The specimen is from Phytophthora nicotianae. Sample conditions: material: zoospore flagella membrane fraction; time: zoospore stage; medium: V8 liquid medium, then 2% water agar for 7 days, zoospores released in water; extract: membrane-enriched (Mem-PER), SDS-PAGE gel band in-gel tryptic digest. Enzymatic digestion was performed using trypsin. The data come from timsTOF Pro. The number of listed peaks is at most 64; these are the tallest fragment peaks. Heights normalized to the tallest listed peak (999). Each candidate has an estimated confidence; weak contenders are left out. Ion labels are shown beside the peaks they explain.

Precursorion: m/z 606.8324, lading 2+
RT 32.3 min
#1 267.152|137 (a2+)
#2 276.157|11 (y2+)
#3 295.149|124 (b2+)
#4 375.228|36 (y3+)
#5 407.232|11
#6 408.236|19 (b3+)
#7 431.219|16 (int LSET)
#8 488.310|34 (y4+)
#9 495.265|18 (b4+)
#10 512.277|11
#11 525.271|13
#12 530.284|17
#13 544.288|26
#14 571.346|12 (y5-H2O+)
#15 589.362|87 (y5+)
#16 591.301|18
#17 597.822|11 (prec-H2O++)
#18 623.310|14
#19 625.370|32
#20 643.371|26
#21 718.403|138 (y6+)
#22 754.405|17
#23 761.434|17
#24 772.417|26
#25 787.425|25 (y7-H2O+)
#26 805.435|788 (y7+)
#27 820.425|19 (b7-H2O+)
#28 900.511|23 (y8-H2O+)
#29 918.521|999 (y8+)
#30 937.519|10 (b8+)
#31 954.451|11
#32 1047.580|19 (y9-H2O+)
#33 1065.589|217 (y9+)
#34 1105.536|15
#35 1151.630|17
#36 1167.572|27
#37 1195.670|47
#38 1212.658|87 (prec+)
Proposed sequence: FFLSETLVEK - confident, 99%
Modifications: none | Molecular formula: C58H89N11O17 | Theoretical neutral mass: 1211.6438 Da | Precursor error: +5.3 ppm | Bonds covered: 8 of 9 | Precursor neutral mass: 1211.650 Da